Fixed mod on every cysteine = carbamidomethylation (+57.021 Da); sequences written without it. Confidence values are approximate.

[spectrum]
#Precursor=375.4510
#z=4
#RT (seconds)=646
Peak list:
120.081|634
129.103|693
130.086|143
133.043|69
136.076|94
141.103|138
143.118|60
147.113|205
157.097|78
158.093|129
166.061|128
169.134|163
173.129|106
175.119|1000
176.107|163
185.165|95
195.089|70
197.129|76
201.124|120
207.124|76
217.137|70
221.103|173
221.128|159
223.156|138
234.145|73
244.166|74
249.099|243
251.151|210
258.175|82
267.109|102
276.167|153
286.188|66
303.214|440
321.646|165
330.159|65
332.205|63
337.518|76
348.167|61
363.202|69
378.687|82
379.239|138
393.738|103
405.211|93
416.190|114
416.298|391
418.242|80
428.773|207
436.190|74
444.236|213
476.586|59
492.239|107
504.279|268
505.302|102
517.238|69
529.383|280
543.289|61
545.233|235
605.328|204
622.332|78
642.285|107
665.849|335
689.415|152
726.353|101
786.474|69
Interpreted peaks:
imm. C(cam)	133.043
a2	141.103
y1-NH3	158.093
y1	175.119
y2-NH3	286.188
y2	303.214
y6^2	393.738
int(SGRD)	416.190
y3	416.298
y11^3	444.236
y12^3	476.586
y4	529.383
y10^2	622.332
int(PSGRDE)	642.285
y11^2	665.849
y5	689.415
y6	786.474
Peptide: APSGRDEPCLLKR 99%
Mods: only the fixed ones; Molecular formula: C62H107N21O20S; Monoisotopic mass: 1497.7722 Da; Precursor mass error: +1.8 ppm; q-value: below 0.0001

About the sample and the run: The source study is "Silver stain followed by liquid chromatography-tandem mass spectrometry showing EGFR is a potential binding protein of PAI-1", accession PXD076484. The sample was prepared from Homo sapiens. Sample conditions: strain: Panc-1; material: pancreatic ductal adenocarcinoma cells; treatment: pull-down with bait Flag-PAI-1; extract: anti-Flag immunoprecipitate. Digestion of the proteins employed trypsin. Fragmentation by HCD; spectra measured on Q Exactive Plus.